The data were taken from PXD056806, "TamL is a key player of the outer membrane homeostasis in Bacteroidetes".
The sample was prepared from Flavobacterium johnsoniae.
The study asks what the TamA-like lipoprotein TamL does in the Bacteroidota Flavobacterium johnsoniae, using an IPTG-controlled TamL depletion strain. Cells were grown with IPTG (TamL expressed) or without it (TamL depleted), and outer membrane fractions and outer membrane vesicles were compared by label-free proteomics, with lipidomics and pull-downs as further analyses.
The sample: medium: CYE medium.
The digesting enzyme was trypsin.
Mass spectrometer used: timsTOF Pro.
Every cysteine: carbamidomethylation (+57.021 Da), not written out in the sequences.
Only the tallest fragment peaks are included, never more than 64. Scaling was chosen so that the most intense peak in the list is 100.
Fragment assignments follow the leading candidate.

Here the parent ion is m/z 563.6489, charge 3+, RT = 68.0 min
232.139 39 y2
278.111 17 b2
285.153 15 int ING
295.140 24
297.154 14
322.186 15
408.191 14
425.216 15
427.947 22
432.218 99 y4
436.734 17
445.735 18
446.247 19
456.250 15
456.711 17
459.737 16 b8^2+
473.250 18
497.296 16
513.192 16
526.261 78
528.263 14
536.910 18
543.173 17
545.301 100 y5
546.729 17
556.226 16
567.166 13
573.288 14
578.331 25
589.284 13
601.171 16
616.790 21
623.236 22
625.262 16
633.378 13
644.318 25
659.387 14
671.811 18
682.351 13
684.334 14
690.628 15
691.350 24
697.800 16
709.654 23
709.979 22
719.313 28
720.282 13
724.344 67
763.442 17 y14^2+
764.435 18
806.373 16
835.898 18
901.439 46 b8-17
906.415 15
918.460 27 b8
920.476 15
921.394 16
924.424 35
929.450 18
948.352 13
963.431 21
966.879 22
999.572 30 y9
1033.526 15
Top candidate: YNINGKDIIILAEGR
Chance of being right: 0.99
Competing matches: none close
Molecular formula: C75H125N21O23 | Error: -0.5 ppm | Bonds covered: 7 of 14 | Source protein: Adenosylhomocysteinase (ahcY, A5FJK3) | Protein's organism: Flavobacterium johnsoniae | Precursor neutral mass: 1687.925 Da | Order not shown by the fragments: I3-K6, D7-I8, A12-E13, G14-R15